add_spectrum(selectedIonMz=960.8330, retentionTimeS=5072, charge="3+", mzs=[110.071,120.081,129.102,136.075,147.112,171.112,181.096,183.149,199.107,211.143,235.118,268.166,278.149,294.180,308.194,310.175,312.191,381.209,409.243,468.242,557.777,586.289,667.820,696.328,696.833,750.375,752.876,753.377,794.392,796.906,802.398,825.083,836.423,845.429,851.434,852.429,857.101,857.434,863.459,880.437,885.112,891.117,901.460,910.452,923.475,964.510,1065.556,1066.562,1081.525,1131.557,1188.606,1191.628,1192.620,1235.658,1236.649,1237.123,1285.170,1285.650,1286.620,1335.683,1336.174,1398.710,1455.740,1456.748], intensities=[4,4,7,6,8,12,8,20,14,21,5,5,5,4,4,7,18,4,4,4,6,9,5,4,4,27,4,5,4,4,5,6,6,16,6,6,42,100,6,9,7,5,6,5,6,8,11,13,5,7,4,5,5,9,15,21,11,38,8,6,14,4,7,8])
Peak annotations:
mz,ion
147.112,y_1
310.175,y_2
381.209,y_3
468.242,y_4
750.375,y_7
863.459,y_8
964.510,y_9
1065.556,y_10
1235.658,y_12
1398.710,y_13
1455.740,y_14
796.906,y_15^2
845.429,y_16^2
1131.557,y_21^2
857.101,y_24^3
1335.683,y_25^2
211.143,b_2
312.191,b_3
409.243,b_4
1191.628,b_11
129.102,y_1-H2O
836.423,y_16-H2O^2
294.180,b_3-H2O
183.149,a_2
308.194,internal PPI
110.071,imm H
136.075,imm Y
857.434,y_24^3 M+1
1066.562,y_10 M+1
1336.174,y_25^2 M+1
1456.748,y_14 M+1
ID: LPTPPITLNDEPHGYGLTTLPNASAYK - confident, 99%
Mods: none
Molecular formula: C131H202N32O41
Explained intensity: 61%
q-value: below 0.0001
Protein: Uncharacterized protein (AXG93_163s1270, A0A176VCA7)
Organism: Marchantia polymorpha
Measured neutral mass: 2879.477 Da

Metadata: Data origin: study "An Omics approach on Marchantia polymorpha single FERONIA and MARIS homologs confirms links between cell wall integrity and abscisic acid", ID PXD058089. The biological source of the sample is Marchantia polymorpha. The peptides result from digestion with trypsin. Which instrument and fragmentation? Q Exactive Plus and HCD.